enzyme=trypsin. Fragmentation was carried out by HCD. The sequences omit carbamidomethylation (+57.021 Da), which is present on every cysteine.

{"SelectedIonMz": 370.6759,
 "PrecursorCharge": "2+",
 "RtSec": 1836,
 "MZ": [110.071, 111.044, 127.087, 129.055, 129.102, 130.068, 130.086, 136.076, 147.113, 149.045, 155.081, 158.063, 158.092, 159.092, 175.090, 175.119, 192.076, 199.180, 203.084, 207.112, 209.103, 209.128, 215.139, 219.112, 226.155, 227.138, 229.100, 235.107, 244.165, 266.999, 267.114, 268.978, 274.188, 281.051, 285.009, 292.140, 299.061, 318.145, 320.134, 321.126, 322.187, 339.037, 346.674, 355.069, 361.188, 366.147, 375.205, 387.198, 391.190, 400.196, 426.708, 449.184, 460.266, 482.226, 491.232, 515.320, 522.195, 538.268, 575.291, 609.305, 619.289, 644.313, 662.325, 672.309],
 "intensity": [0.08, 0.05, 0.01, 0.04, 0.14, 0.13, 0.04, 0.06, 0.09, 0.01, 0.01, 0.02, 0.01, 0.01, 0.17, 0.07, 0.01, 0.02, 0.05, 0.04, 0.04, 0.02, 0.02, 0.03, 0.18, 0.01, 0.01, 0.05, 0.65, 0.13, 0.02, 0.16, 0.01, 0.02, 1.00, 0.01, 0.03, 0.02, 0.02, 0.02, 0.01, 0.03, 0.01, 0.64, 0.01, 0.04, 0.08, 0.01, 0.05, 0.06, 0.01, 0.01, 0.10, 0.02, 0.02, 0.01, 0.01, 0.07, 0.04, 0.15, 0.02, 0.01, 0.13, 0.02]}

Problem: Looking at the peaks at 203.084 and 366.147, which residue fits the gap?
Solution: Subtraction gives 163.063, which matches the residue mass of tyrosine (Y) (163.063).

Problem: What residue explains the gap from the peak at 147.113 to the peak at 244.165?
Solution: The residue mass of proline (P) is 97.053, which matches the gap of 97.052.

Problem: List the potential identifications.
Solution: MAYMPK - confident

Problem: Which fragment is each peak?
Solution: 129.102 (y1-H2O), 130.086 (y1-NH3), 136.076 (imm(Y)), 147.113 (y1), 175.090 (a2), 203.084 (b2), 226.155 (y2-H2O), 227.138 (y2-NH3), 244.165 (y2), 366.147 (b3), 375.205 (y3), 538.268 (y4), 609.305 (y5)